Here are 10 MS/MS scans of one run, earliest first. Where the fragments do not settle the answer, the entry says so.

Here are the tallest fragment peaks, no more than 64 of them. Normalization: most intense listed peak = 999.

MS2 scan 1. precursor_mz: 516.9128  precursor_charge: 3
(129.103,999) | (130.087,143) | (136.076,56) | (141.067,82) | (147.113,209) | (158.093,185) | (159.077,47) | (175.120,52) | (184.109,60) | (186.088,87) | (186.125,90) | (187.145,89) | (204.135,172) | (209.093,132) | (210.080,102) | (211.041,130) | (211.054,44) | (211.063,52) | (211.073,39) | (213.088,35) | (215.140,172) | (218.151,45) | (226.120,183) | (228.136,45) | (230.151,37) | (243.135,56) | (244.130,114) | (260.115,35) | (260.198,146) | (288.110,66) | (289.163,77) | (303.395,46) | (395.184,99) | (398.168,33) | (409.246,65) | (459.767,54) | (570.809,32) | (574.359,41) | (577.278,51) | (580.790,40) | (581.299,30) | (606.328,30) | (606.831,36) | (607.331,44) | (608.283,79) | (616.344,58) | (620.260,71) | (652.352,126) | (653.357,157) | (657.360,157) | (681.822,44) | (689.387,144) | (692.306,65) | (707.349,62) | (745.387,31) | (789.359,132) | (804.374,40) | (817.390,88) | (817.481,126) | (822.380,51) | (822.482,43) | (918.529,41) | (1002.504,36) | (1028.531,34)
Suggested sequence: NASDSAGKC[+57.0215]PANDLK selected as M+1
Conf.: very strong, 99%
Next best: none
Fragment matches:
129.103  y1-H2O
147.113  y1
158.093  a2
657.360  y6
260.198  y2
130.087  y1-NH3
817.390  y7
186.088  b2
692.306  b14-H2O 2+
681.822  y13 2+
580.790  y11 2+
1002.504  y9
398.168  int(PAND)

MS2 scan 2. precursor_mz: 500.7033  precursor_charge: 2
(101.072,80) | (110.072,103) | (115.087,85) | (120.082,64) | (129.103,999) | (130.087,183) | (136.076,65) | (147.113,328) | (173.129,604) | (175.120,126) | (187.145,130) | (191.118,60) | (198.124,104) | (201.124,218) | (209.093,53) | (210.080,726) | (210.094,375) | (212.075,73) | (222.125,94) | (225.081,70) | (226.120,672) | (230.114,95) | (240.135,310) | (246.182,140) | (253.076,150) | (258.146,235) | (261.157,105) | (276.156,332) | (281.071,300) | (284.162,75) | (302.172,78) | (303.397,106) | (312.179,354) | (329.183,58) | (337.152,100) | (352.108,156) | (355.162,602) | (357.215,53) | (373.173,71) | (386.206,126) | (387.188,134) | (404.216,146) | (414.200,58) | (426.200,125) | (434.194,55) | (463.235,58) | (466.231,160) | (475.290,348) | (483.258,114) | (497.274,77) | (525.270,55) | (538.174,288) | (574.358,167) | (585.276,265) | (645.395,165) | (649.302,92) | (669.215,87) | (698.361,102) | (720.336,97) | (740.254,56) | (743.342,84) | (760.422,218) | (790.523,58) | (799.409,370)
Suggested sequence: C[+39.9949]HAADMANK
Conf.: moderate, 75%
Next best: none of these (very weak, 25%)
Fragment matches:
129.103  y1-H2O
147.113  y1
281.071  b2
538.174  b5
130.087  y1-NH3
352.108  b3
253.076  a2
261.157  y2
110.072  immonium H
720.336  y7
649.302  y6
669.215  b6
212.075  b4 2+
463.235  y4
740.254  b7

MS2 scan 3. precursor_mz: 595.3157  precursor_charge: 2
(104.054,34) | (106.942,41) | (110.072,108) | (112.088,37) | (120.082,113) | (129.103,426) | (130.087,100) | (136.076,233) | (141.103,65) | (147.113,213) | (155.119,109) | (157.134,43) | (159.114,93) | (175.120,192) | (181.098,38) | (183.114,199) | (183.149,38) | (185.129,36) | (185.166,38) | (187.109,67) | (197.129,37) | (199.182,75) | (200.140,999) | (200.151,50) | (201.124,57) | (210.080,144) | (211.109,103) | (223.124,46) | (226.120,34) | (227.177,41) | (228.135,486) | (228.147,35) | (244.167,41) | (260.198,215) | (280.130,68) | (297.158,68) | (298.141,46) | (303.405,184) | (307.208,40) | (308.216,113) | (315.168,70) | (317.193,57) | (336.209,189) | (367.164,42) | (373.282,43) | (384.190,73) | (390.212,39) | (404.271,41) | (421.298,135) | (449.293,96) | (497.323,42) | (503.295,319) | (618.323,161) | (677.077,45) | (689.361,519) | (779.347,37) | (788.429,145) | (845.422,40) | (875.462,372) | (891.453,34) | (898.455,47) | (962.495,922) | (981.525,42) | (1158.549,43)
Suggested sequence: NLSSVADLNTR
Conf.: very strong, 99%
Next best: none
Fragment matches:
200.140  a2
962.495  y9
689.361  y6
228.135  b2
875.462  y8
503.295  y4
183.114  int(LS-H2O)
175.120  y1
618.323  y5
788.429  y7
211.109  b2-NH3
159.114  int(SV-CO)
384.190  b4-H2O
315.168  b3
297.158  b3-H2O
187.109  int(SV)
201.124  int(LS)
298.141  b3-NH3
390.212  y3
112.088  immonium R-NH3

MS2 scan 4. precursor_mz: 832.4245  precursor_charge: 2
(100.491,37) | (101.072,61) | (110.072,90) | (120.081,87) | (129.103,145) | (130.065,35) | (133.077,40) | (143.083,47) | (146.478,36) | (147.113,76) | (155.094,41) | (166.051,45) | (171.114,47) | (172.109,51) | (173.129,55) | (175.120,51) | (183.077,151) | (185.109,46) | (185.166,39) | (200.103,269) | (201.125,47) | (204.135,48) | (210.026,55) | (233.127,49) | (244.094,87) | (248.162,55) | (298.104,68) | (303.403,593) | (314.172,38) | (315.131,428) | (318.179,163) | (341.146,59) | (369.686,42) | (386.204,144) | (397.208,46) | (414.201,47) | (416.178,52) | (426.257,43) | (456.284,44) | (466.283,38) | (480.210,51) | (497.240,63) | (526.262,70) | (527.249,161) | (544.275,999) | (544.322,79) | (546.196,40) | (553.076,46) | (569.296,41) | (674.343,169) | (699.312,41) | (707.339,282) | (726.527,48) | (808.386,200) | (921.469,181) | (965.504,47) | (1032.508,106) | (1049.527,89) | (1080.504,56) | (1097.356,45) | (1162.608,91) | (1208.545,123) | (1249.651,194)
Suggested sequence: AQDVSLQLTYPENGK selected as M+1
Conf.: very strong, 99%
Next best: none
Fragment matches:
544.275  y5
315.131  b3
707.339  y6
200.103  b2
808.386  y7
1249.651  y11
921.469  y8
318.179  y3
527.249  y5-NH3
183.077  b2-NH3
129.103  y1-H2O
386.204  a4
1032.508  y9-NH3
1162.608  y10
1049.527  y9
244.094  int(QD)
147.113  y1
526.262  y5-H2O
298.104  b3-NH3
101.072  immonium Q
341.146  int(PEN)
173.129  int(SL-CO)
172.109  a2
204.135  y2
201.125  int(SL)
414.201  b4
456.284  int(LQLT)

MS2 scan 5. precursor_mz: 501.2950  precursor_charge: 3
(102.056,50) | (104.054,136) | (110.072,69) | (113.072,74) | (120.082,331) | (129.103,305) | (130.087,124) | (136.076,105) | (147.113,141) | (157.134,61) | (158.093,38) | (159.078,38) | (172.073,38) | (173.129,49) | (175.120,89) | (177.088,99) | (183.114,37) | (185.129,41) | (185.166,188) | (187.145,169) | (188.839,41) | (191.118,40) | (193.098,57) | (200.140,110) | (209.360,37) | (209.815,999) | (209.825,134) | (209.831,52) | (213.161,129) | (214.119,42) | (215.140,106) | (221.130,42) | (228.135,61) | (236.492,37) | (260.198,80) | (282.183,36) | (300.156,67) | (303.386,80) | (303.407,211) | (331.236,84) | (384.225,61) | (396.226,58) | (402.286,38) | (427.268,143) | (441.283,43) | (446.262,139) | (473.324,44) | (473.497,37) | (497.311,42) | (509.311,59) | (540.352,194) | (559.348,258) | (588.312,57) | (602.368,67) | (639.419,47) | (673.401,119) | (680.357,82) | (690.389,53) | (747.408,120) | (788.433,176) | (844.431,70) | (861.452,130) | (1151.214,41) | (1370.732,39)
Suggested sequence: AKQVLVNGMLDALK selected as M+2
Conf.: very strong, 99%
Next best: none
Fragment matches:
129.103  y1-H2O
559.348  y5
540.352  b5
427.268  b4
147.113  y1
446.262  y4
104.054  immonium M
861.452  y8
130.087  y1-NH3
747.408  y7
200.140  b2
331.236  y3
260.198  y2
844.431  y8-NH3
300.156  int(LDA)
384.225  int(LVNG)
690.389  y6
639.419  b6
183.114  b2-NH3

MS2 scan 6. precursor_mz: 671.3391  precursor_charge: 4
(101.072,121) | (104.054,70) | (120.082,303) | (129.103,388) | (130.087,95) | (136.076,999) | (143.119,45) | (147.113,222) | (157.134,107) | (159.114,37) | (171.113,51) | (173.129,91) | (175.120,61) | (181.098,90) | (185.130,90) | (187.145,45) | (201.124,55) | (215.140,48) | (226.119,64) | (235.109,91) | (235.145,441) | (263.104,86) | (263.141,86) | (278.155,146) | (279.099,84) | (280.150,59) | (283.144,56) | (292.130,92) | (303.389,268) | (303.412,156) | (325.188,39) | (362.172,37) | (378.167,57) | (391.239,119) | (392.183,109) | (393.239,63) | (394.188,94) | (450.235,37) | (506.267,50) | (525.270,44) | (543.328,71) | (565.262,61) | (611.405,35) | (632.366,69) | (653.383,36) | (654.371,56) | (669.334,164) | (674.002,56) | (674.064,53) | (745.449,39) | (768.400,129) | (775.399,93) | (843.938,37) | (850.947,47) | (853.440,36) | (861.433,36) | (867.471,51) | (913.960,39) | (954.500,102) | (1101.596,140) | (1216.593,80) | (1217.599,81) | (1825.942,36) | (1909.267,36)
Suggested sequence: VYQSLC[+57.0215]DKGLGNKDFSVVYDLMK selected as M+3
Conf.: weak, 60%
Next best: VYQ[+0.9840]SLC[+57.0215]DKGLGNKDFSVVYDLMK selected as M+2 (very weak, 15%); VYQSLC[+57.0215]DKGLGN[+0.9840]KDFSVVYDLMK selected as M+2 (very weak, 10%)
Either deamidation, or the instrument picked a heavier isotope.
Fragment matches (first sequence):
136.076  immonium Y
235.145  a2
129.103  y1-H2O
120.082  immonium F
147.113  y1
669.334  y5
278.155  y2
768.400  y6
101.072  immonium Q
391.239  y3
392.183  int(YDL)
954.500  y8
130.087  y1-NH3
292.130  int(YQ)
173.129  int(SL-CO)
235.109  int(FS)
263.141  b2
263.104  int(DF)
279.099  int(YD)
1217.599  y10 isotope
1216.593  y10
104.054  immonium M
378.167  int(VYD)
201.124  int(SL)
867.471  y7
171.113  int(GL)
506.267  y4
143.119  int(GL-CO)

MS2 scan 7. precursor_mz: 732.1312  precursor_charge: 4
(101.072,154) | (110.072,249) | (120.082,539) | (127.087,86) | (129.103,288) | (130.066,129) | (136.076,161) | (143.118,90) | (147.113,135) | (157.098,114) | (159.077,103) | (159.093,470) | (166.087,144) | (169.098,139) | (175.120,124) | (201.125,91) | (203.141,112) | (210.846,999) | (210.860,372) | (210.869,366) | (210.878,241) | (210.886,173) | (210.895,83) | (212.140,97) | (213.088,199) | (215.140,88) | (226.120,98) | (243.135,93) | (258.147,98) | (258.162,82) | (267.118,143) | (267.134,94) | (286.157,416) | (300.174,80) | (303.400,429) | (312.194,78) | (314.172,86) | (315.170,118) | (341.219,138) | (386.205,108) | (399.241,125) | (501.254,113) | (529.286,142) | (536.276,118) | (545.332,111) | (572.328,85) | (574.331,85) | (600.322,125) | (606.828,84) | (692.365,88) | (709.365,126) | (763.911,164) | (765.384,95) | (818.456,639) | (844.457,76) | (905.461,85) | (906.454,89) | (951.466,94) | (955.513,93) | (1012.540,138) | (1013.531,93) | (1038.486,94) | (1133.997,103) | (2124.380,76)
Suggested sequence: VGTPDLSKWNNWGGSLSIGHPFAATGVR selected as M+1
Conf.: strong, 85%
Next best: none of these (very weak, 15%)
Fragment matches:
818.456  y8
120.082  immonium F
159.093  immonium W
129.103  a2
110.072  immonium H
763.911  y16 2+
1012.540  y10
175.120  y1
315.170  int(GGSL)
157.098  b2
258.147  b3
955.513  y9
574.331  y6
905.461  y18-NH3 2+
606.828  y12 2+

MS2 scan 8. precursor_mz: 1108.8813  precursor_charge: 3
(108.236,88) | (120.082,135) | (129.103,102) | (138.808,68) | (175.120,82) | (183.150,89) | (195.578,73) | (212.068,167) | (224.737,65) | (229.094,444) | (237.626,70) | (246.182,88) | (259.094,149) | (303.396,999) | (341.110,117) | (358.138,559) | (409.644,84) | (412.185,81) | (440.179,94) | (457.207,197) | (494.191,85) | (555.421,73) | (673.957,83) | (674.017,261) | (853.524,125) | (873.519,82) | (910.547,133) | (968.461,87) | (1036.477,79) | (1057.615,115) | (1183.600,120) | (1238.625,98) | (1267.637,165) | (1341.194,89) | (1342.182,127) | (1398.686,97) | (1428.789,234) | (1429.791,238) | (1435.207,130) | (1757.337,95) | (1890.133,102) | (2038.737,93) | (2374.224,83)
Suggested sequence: NNEVADFPAPIYELNERNPEFNVNYQVK selected as M+1
Conf.: strong, 90%
Next best: none
Fragment matches:
358.138  b3
229.094  b2
457.207  b4
212.068  b2-NH3
1267.637  y21 2+
120.082  immonium F
1183.600  y19 2+
341.110  b3-NH3
129.103  y1-H2O
1398.686  y23 2+
440.179  b4-NH3
246.182  y2

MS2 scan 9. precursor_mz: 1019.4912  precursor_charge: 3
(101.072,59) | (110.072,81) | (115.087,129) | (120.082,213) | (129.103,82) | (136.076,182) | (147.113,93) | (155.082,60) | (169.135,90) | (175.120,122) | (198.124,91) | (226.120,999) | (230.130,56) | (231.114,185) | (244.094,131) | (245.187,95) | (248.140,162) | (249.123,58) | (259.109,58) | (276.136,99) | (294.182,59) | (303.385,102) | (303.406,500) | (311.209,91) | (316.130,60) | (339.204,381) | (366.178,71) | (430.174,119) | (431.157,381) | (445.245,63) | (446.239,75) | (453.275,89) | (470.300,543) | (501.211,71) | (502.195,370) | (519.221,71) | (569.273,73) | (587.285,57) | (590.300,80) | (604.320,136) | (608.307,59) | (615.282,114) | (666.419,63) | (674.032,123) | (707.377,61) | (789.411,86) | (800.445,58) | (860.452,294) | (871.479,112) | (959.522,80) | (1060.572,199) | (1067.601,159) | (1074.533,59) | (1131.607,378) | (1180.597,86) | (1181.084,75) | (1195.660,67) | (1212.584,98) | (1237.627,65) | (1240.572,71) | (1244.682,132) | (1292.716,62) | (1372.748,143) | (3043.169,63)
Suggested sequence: QFGDAIYNFQSM[+15.9949]QHQIATVATEIEAAR selected as M+1
Conf.: very weak, 25%
Next best: QFGDAIYNFQSM[+15.9949]Q[+0.9840]HQIATVATEIEAAR (very weak, 25%); QFGDAIYNFQ[+0.9840]SM[+15.9949]QHQIATVATEIEAAR (very weak, 25%); QFGDAIYN[+0.9840]FQSM[+15.9949]QHQIATVATEIEAAR (very weak, 10%)
Either deamidation, or the instrument picked a heavier isotope.
Fragment matches (first sequence):
431.157  b4-NH3
1131.607  y11
502.195  b5-NH3
860.452  y8
120.082  immonium F
1060.572  y10
136.076  immonium Y
248.140  a2
1372.748  y13
1244.682  y12
244.094  int(GDA)
175.120  y1
430.174  b4-H2O
615.282  b6-NH3
276.136  b2
1212.584  y21 2+
789.411  y7
1180.597  y21-CH4SO 2+
110.072  immonium H
959.522  y9
446.239  y4
519.221  b5
1240.572  b22-NH3 2+
501.211  b5-H2O
316.130  b3-NH3
101.072  a1
259.109  b2-NH3

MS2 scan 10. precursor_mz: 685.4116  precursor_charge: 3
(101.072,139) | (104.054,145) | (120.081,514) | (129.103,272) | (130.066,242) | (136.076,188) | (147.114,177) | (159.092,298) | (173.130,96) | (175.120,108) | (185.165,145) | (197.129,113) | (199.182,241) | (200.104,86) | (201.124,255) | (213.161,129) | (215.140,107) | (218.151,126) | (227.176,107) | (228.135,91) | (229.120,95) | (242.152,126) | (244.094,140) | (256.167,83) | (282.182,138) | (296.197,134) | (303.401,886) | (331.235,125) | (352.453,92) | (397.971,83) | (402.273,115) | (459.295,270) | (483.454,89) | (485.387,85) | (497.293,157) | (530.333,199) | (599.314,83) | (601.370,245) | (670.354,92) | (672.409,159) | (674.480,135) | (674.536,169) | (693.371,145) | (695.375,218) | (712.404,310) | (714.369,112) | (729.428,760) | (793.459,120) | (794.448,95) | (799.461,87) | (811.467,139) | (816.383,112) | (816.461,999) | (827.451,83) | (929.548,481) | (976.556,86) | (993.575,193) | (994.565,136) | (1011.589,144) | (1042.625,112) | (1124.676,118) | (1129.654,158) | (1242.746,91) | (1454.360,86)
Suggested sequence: QKIDQVVISLISGAAAGALAK selected as M+1
Conf.: very strong, 99%
Next best: none
Fragment matches:
816.461  y10
729.428  y9
120.081  b2-H2O 2+
929.548  y11
712.404  b6
129.103  y1-H2O
459.295  y5
201.124  y2-NH3
601.370  y7
199.182  int(LI-CO)
695.375  b6-NH3
530.333  y6
993.575  b9-H2O
147.114  y1
672.409  y8
1129.654  y13
497.293  b9-H2O 2+
185.165  int(VI-CO)
1011.589  b9
244.094  int(DQ)
101.072  a1
811.467  b7
994.565  b9-NH3
213.161  int(VI)
218.151  y2
242.152  int(GAL)
331.235  y3
793.459  b7-H2O
1124.676  b10
402.273  y4
1042.625  y12
227.176  int(LI)
794.448  b7-NH3
229.120  int(ID)
228.135  int(QV)
1242.746  y14
200.104  int(GAA)
256.167  int(ALA)

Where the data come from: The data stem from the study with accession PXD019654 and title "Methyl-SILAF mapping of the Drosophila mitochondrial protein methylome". The sample comes from Drosophila melanogaster. Cleaved with trypsin. Fragmentation was carried out by HCD.